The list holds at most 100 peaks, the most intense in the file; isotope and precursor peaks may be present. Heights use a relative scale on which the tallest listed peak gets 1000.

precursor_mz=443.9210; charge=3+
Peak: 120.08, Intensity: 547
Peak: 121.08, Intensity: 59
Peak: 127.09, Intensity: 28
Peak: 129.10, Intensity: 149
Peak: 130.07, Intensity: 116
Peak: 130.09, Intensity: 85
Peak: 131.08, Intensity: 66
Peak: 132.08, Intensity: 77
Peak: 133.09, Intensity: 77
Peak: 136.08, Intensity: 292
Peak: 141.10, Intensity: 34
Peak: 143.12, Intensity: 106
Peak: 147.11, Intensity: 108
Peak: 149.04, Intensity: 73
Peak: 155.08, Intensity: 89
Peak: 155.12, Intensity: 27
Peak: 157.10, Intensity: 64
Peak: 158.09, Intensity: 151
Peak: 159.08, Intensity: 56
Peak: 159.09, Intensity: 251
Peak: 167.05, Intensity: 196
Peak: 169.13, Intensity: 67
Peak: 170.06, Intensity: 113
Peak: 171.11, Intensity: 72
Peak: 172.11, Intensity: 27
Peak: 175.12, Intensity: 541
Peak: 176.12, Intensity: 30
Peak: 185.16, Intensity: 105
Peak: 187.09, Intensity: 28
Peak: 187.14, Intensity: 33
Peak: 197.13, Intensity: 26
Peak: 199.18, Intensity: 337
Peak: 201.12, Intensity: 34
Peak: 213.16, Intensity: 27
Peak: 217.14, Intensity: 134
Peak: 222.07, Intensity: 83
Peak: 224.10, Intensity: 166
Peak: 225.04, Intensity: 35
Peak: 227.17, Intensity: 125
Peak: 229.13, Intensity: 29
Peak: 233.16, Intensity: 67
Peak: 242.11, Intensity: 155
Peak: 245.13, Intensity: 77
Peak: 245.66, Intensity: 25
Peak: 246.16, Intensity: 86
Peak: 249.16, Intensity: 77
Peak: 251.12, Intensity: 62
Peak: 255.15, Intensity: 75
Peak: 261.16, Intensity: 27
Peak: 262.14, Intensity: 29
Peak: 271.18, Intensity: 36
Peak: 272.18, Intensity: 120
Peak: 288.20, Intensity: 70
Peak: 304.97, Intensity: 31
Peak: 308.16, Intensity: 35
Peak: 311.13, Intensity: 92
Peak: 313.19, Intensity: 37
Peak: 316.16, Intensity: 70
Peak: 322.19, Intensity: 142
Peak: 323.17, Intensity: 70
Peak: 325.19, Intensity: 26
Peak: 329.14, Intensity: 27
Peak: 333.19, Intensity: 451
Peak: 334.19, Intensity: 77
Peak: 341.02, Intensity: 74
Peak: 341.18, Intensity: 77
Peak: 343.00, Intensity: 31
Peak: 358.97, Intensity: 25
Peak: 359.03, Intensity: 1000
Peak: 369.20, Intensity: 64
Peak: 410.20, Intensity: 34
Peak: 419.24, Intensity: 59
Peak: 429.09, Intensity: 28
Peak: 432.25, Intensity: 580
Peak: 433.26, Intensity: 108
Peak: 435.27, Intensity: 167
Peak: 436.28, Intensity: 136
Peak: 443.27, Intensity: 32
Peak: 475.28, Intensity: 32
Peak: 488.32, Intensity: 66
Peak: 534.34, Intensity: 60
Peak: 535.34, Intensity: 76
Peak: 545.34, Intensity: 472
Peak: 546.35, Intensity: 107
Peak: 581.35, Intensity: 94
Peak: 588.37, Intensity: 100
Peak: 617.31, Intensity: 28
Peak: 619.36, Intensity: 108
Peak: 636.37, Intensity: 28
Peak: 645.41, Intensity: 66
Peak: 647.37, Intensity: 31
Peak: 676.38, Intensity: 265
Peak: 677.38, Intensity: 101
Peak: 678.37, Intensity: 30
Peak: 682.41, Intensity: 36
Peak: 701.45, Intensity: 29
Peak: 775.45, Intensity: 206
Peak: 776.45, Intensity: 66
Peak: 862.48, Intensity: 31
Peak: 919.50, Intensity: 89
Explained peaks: 158.09 is y1-NH3; 175.12 is y1; 176.12 is y1 isotope; 199.18 is a2; 224.10 is int. SPG-H2O; 227.17 is b2; 229.13 is y2-NH3; 242.11 is int. SPG; 246.16 is y2; 316.16 is y3-NH3; 329.14 is int. SPGS; 333.19 is y3; 334.19 is y3 isotope; 341.18 is int. PGSV; 432.25 is y4; 433.26 is y4 isotope; 443.27 is int. VMLV; 545.34 is y5; 636.37 is b7-H2O; 676.38 is y6; 677.38 is y6 isotope; 775.45 is y7; 776.45 is y7 isotope; 862.48 is y8; 919.50 is y9
Top hit: LLSPGSVMLVSAR
Posterior probability: 99%
Could also be: none close
Calculated mass: 1328.7486 Da
Share of listed intensity explained: 39%
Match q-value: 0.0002
Protein match: Sepiapterin reductase (Spr, Q64105)
Precursor neutral mass: 1328.741 Da
Residues whose order the peaks leave open: S3-P4
Probable co-eluting peptide: LAHPVQFVFLR, charge 3, m/z 442.93; its peaks: 288.20 is y2; 322.19 is b3; 419.24 is b4; 435.27 is y3; 534.34 is y4

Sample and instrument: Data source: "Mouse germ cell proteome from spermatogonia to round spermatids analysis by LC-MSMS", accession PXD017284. This sample is of Mus musculus origin. Sample conditions: material: male germ cells; fraction: fraction 5. Proteins were subjected to digestion with trypsin. The peptide ions were fragmented by HCD; the mass spectrometer was Q Exactive HF.